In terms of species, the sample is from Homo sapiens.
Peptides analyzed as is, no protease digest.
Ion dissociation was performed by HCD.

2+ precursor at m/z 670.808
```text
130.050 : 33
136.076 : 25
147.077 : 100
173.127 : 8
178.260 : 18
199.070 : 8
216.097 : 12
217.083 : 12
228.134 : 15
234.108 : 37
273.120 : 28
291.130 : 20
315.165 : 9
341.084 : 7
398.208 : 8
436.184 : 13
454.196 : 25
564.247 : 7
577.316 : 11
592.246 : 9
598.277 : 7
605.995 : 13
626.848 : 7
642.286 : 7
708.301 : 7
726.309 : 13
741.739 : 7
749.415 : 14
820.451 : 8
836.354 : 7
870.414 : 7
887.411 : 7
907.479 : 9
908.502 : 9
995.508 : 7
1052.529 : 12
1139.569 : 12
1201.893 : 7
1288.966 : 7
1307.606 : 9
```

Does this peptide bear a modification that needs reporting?
No, nothing to report.

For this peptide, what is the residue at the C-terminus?
That is glutamine (Q).

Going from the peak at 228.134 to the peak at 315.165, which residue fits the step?
The gap is 87.031, which matches serine (S), residue mass 87.032.

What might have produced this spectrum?
LNSTAGASGGAYGSQ
Assignment confidence: 99%
Other possibilities: n/a

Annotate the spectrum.
y1+ (147.077), y2+ (234.108), y3+ (291.130), y4+ (454.196), y8+ (726.309), b2+ (228.134), b3+ (315.165), b11+ (887.411), y1-NH3+ (130.050), y2-H2O+ (216.097), y2-NH3+ (217.083), y3-H2O+ (273.120), y4-H2O+ (436.184), y6-H2O+ (564.247), y8-H2O+ (708.301), y10-H2O+ (836.354), b4-H2O+ (398.208), b7-NH3+ (598.277), imm. Y (136.076)